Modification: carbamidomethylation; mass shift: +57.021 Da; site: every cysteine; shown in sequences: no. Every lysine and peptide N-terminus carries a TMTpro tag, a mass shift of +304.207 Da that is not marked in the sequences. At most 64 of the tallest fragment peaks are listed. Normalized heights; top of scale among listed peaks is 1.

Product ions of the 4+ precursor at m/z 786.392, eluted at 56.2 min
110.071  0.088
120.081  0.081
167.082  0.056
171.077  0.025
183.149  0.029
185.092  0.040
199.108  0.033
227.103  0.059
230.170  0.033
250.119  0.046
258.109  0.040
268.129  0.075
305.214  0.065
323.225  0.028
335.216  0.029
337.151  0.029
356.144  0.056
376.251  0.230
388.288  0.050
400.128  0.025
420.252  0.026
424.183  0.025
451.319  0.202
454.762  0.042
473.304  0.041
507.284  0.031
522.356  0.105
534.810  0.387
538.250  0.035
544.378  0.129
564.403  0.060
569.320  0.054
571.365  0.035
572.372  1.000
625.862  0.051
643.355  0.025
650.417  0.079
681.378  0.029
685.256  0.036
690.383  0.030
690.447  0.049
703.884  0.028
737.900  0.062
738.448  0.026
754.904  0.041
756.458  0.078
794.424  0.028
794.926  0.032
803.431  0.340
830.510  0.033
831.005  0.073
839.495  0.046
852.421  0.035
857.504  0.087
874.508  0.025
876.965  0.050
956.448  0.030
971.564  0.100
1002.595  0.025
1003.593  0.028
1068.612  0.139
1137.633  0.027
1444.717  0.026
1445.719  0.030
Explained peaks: y(1)+ +K = 451.319 | y(2)+ +A = 522.356 | y(3)+ +Q = 650.417 | y(5)+ +SH = 874.508 | y(6)+ +P = 971.564 | y(7)+ +P = 1068.612 | y(7)++ = 534.810 | y(12)++ = 852.421 | b(1)+ +A = 376.251 | b(2)+ +P = 473.304 | b(3)+ +V = 572.372 | b(5)+ +PS = 756.458 | b(6)+ +T = 857.504 | y(8)-H3PO4+ = 1137.633 | y(8)-H3PO4++ = 569.320 | y(9)-H3PO4++ = 625.862 | y(10)-H3PO4++ = 690.383 | y(11)-H3PO4++ = 754.904 | y(12)-H3PO4++ = 803.431 | y(13)-H3PO4++ = 876.965 | b(5)-H2O+ = 738.448 | b(6)-H2O+ = 839.495 | a(3)+ = 544.378 | int. PS-H2O = 167.082 | int. PS = 185.092 | int. PE-CO = 199.108 | int. PE = 227.103 | int. PEE = 356.144 | H immonium = 110.071 | F immonium = 120.081 | cleaved tag = 305.214
Potential peptides:
1. APVPSTCSSTFPEELS(ph)PPSHQAK, very strong
Mods: phosphorylation on S16 | Formula: C122[13C]14H215N30[15N]4O46PS | Calculated monoisotopic mass: 3141.5339 Da | Matched intensity: 76% | Bonds covered: 12 of 22 | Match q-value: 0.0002

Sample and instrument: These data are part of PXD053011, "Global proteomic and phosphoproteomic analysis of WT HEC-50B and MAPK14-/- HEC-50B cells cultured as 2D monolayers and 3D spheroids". Material from Homo sapiens was analysed. Enzyme: trypsin. Instrument and fragmentation method: Orbitrap Exploris 480, HCD.